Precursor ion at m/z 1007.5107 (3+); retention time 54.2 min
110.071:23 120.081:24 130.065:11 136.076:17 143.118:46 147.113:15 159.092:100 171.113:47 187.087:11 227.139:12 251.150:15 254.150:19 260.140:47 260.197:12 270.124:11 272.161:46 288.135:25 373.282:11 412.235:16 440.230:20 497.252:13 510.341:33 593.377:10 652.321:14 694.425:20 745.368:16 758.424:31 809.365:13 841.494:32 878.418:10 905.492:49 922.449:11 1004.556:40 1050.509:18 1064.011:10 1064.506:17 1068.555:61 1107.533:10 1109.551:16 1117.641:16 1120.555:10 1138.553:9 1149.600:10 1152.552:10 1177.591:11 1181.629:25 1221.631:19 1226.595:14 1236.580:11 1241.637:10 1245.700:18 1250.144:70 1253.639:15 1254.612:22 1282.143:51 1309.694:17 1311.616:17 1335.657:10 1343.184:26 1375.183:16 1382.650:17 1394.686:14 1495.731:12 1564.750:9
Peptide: GLTWGGSFFRPEATGFGALYFTM[Oxidation]HLLK (confidence 0.99)
PTMs: oxidation on M23
Formula: C144H206N34O36S
Explained intensity: 77%
Observed mass: 3019.510 Da
Stretches of unproven order: G1-L2, G6-R10, P11-E12, A13-G15, G17-A18, T22-M23
Ion assignments: 110.071 imm H | 120.081 imm F | 136.076 imm Y | 143.118 a2 | 147.113 y1 | 159.092 imm W | 171.113 b2 | 251.150 internal HL | 254.150 b3-H2O | 260.140 internal TW-CO | 260.197 y2 | 270.124 internal TW-H2O | 272.161 b3 | 288.135 internal TW | 373.282 y3 | 440.230 b4-H2O | 497.252 b5-H2O | 510.341 y4 | 593.377 y5-CH4SO | 694.425 y6-CH4SO | 745.368 b14-H2O^2+ | 758.424 y6 | 841.494 y7-CH4SO | 905.492 y7 | 1004.556 y8-CH4SO | 1068.555 y8 | 1109.551 b10 | 1117.641 y9-CH4SO | 1181.629 y9 | 1221.631 y22-CH4SO^2+ | 1245.700 y11-CH4SO | 1250.144 y23-CH4SO^2+ | 1253.639 y22^2+ | 1282.143 y23^2+ | 1309.694 y11 | 1335.657 b12 | 1343.184 y24-CH4SO^2+ | 1375.183 y24^2+ | 1564.750 b15

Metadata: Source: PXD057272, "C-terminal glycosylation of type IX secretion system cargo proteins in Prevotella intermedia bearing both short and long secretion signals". Source species: Prevotella intermedia ATCC 25611 = DSM 20706. Enzyme used for proteolysis: trypsin. Analysis was carried out on Orbitrap Fusion Lumos.